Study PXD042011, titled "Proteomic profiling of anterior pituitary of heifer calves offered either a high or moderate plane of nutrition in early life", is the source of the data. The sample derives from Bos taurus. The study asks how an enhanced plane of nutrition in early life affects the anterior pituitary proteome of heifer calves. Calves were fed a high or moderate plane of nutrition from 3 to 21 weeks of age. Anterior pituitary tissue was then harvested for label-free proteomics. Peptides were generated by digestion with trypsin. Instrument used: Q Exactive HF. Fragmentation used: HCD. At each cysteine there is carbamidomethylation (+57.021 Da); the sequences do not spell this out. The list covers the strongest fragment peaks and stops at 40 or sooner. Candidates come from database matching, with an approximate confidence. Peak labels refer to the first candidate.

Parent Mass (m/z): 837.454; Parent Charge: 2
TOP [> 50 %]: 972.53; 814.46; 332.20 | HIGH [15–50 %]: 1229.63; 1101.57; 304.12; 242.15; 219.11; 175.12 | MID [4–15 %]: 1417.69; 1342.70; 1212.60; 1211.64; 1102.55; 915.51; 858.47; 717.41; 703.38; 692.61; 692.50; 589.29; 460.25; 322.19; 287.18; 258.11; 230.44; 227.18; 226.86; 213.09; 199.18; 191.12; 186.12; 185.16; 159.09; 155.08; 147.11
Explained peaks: y1 at 175.12, y2 at 322.19, y6 at 717.41, y7 at 814.46, y8 at 915.51, y9 at 972.53, y10 at 1101.57, y11 at 1229.63, y12 at 1342.70, b2 at 219.11, b3 at 332.20, y11-NH3 at 1212.60, a2 at 191.12, int PG at 155.08, int LL-CO at 199.18, int LL at 227.18, int LQ at 242.15, int QE at 258.11
Proposed peptides: {"FALLQEGTPGPLQFR": "99%"}
Calculated monoisotopic mass: 1672.8937 Da | Bonds covered: 10 of 14 | Residues the ladder does not order: F1-A2, G10-Q13